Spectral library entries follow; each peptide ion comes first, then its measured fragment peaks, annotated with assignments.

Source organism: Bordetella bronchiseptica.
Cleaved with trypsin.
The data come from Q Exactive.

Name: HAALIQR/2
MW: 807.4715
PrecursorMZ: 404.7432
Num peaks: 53
100.569 2
101.072 4 immonium Q
102.056 3
102.081 2
103.248 3
103.255 3
103.771 3
104.535 3
105.657 3
105.999 4
106.123 3
106.131 3
110.072 100 immonium H
115.087 7
120.082 11
120.704 3
121.041 3
129.103 16
130.087 7
136.076 7
138.067 4
140.071 6
147.114 8
157.135 5
158.093 5 y1-NH3
175.120 18 y1
181.109 21 a2
185.093 3
201.087 3
209.104 18 b2
223.064 4
226.822 3
242.150 3 internal-IQ
251.149 4
262.129 3 b3-H2O
286.151 10 y2-NH3
295.365 3
299.064 4
303.180 4 y2
323.233 3
385.848 4
389.847 5
462.235 7
480.219 3
519.253 4
599.289 6
600.384 22 y5
624.285 3
632.302 3
666.321 4
671.423 27 y6
673.444 4
783.414 3
Confidence: probable

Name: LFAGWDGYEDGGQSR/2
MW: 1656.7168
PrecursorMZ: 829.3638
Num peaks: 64
101.071 3 immonium Q
103.054 2
110.072 8
112.087 3 immonium R-NH3
116.070 3
120.081 100 immonium F
129.066 4 internal-AG
129.102 6
130.065 10
132.081 7
136.075 19 immonium Y
147.113 4
158.092 4 y1-NH3
159.091 50 immonium W
169.097 3
170.060 3
173.128 4
175.119 19 y1
187.086 7
191.118 6 internal-FA-CO
200.102 3
216.114 10 internal-GW-CO
219.112 8 internal-FA
233.164 98 a2
242.149 3
244.109 13 internal-GW
244.164 5
261.159 64 b2
262.153 13 y2
276.134 9 internal-FAG
285.086 4
302.114 7 internal-WD
303.112 3
315.144 10 internal-AGW
332.198 9 b3
359.134 8 internal-GWD
361.223 3 a4
374.221 3
389.217 5 b4
390.211 4 y3
402.215 4
430.169 10 internal-AGWD
434.219 6
447.229 4 y4
462.212 3 internal-FAGW
473.252 4
504.252 61 y5
547.300 6 a5
575.292 3 b5
577.241 3
602.249 2 y6-NH3
619.279 23 y6
730.311 4 y7-H2O
748.320 28 y7
803.378 2
911.383 13 y8
950.395 2 y9-H2O
951.392 3 y9-H2O+i
968.404 68 y9
1065.416 5 y10-H2O
1083.431 61 y10
1269.514 12 y11
1326.533 28 y12
1397.570 26 y13
Confidence: secure

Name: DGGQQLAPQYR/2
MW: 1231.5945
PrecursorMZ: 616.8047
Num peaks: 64
101.072 19 immonium Q
104.017 6
110.072 4
115.051 5 internal-GG
115.087 3
127.050 3
129.066 12
129.102 5
130.032 4
130.087 14
143.118 4
145.061 7 a2
146.092 3
147.059 13
147.113 4
157.097 4
158.093 5 y1-NH3
173.056 23 b2
175.105 8
175.120 20 y1
185.056 4
186.087 20 internal-GQ
197.128 4
203.102 6
204.135 5
212.067 11 b3-H2O
214.155 3 internal-QL-CO
226.118 14 internal-PQ
229.094 8
230.077 19 b3
239.114 3
240.099 8
242.150 4 internal-QL
243.110 7 internal-GGQ
247.104 25
257.124 5 internal-QQ
286.177 3
297.119 8
303.203 4
314.173 11
321.155 5 y2-NH3
338.181 7 y2
340.124 10 b4-H2O
353.182 4
358.136 21 b4
375.163 5
451.157 5
466.241 4 y3
469.169 6 b5-NH3
486.194 8 b5
546.269 15 y4-NH3
563.294 100 y4
599.279 5 b6
634.331 73 y5
690.357 9
747.415 57 y6
754.353 5
791.403 6
855.402 5
857.465 4
858.454 12 y7-NH3
859.445 5
875.474 39 y7
965.455 5
Confidence: secure

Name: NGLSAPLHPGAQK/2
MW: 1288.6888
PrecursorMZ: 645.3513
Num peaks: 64
110.072 24 immonium H
127.050 10
129.102 8 y1-H2O
130.087 5 y1-NH3
131.082 3
143.118 5 internal-GL-CO
144.077 21 a2
147.113 6 y1
155.082 3 internal-PG
171.113 4 internal-GL
172.072 80 b2
180.114 3
183.149 3
198.087 4
201.124 3 internal-LS
226.119 15 internal-PGA
228.170 3
235.119 4 internal-HP
240.134 15
250.119 3
257.161 9 a3
258.144 8 y2-NH3
267.109 3
267.145 7 b3-H2O
268.129 16 b3-NH3
275.172 3 y2
283.176 3
285.156 44 b3
309.156 3
311.172 8
312.130 8
320.124 2
320.208 3
326.182 3
327.167 4
337.151 9
346.211 4 y3
348.204 8 internal-PLH
354.177 24 b4-H2O
355.164 8 b4-NH3
372.188 12 b4
380.193 6
403.230 7 y4
408.189 3
419.241 3 internal-APLH
424.244 6 y8²⁺
425.213 3 b5-H2O
426.201 3 b5-NH3
478.277 5
482.273 7
483.260 4 y5-NH3
500.283 100 y5
506.272 8
573.314 3 internal-PLHPGA
619.331 6
637.343 17 y6
701.373 4
719.378 3
750.421 3 y7
790.423 3 b8
847.479 50 y8
918.515 13 y9
1005.548 40 y10
1118.628 3 y11
Confidence: secure